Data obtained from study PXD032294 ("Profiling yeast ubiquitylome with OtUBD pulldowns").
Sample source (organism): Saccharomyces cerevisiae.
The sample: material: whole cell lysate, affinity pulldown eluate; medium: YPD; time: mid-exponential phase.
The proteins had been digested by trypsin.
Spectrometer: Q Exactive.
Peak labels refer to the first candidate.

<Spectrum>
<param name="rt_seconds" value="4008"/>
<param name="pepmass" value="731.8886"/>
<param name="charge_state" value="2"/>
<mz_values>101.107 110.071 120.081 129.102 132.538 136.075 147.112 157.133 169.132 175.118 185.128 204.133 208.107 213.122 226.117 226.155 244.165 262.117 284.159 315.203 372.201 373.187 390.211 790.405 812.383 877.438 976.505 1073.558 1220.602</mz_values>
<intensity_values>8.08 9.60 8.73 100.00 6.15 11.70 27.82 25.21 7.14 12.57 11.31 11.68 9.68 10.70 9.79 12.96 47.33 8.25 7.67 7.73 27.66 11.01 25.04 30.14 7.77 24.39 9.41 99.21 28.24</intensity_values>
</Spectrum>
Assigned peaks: y1 +K (147.112), y2 +P (244.165), y3 +A (315.203), y7 (790.405), y8 +S (877.438), y9 +V (976.505), y10 +P (1073.558), b3 +KNF (390.211), y1-H2O (129.102), y2-H2O (226.155), b2-NH3 (226.117), b3-H2O (372.201), b3-NH3 (373.187), a1 (101.107), internal-NF (262.117), internal-PVS (284.159), F immonium (120.081), Y immonium (136.075)
Top candidate: KNFPVSPNYTAPK, confident
PTMs: none | Theoretical neutral mass: 1461.7616 Da | Mass error: +0.7 ppm | Bond coverage: 7 of 12 | From protein: C-22 sterol desaturase ERG5 (ERG5, P54781) | Protein positions: 412-424 | Order not shown by the fragments: K1-F3, P7-T10